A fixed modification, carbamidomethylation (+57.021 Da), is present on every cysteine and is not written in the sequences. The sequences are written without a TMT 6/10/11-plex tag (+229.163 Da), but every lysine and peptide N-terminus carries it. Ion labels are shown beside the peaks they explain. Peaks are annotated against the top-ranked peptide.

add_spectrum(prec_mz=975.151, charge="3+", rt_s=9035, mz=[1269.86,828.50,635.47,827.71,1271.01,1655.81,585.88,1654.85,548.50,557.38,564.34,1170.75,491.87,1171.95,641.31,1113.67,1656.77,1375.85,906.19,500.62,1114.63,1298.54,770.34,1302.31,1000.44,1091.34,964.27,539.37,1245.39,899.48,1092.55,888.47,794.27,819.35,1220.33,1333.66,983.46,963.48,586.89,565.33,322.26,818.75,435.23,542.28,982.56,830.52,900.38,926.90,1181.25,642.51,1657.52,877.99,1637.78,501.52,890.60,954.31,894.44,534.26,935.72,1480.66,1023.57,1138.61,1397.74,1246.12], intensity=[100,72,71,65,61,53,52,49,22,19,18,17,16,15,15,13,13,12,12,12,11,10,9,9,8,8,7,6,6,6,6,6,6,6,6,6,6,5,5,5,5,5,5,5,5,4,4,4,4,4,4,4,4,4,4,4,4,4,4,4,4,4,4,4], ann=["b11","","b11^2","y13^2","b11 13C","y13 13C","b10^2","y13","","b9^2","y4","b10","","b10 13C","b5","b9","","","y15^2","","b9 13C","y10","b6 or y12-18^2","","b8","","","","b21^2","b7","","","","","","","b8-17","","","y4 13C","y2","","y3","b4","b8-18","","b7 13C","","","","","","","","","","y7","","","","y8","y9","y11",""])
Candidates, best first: {"LGAAVQ(+0.98)ETLGVPCVCDETTQELFR": "98%"}
Modifications: deamidation on Q6 | Elemental formula: C122[13C]4H204N31[15N]O43S2 | Bond coverage: 15 of 23 | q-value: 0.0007 | Species: Paratrimastix pyriformis | Neutral mass: 2922.431 Da

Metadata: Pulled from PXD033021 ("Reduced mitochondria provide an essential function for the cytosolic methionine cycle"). Sample species: Paratrimastix pyriformis. Recorded for this sample: material: cells; tmt channels: differential centrifugation subcellular fractions (LOPIT). Enzyme used for proteolysis: trypsin. The spectra come from Orbitrap Fusion, and fragmentation was by CID. Fragments were measured at unit resolution, so match them within 0.5 m/z.